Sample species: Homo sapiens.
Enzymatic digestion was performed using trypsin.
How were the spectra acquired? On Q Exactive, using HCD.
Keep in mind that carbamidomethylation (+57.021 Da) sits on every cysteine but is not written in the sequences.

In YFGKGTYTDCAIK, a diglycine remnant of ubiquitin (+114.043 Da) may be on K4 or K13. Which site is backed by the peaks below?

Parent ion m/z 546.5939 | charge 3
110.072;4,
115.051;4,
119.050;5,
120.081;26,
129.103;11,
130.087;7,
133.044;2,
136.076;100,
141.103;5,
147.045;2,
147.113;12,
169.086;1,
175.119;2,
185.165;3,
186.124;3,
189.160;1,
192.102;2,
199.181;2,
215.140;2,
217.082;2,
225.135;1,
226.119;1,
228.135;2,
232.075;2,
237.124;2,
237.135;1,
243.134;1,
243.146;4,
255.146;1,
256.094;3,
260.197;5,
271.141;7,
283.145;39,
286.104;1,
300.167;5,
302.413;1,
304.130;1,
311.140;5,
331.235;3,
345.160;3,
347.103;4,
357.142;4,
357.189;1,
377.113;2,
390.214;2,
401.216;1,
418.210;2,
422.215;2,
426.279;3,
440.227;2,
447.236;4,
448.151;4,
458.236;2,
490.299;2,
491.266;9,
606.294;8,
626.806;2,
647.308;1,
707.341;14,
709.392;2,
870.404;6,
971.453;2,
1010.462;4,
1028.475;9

The answer is K4, corresponding to YFGK[+114.0429]GTYTDCAIK. When tested against y1 at 147.113, y4 at 491.266 and y6 at 707.341, the placement at K4 holds and the placement at K13 does not.

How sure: very strong
Annotation: 120.08 imm F, 129.10 y1-H2O, 130.09 y1-NH3, 133.04 imm C(cam), 136.08 imm Y, 147.11 y1, 217.08 int. TD, 232.08 int. CA, 260.20 y2, 283.15 a2, 300.17 int. GK[+114.0429], 311.14 b2, 331.24 y3, 345.16 int. CAI, 347.10 int. DCA, 357.19 int. GK[+114.0429]G, 377.11 int. TDC, 401.22 int. K[+114.0429]GT, 447.24 int. FGK[+114.0429], 448.15 int. TDCA, 458.24 int. GK[+114.0429]GT, 491.27 y4, 606.29 y5, 626.81 y10-H2O(2+), 707.34 y6, 870.40 y7, 971.45 y8, 1010.46 y9-H2O, 1028.48 y9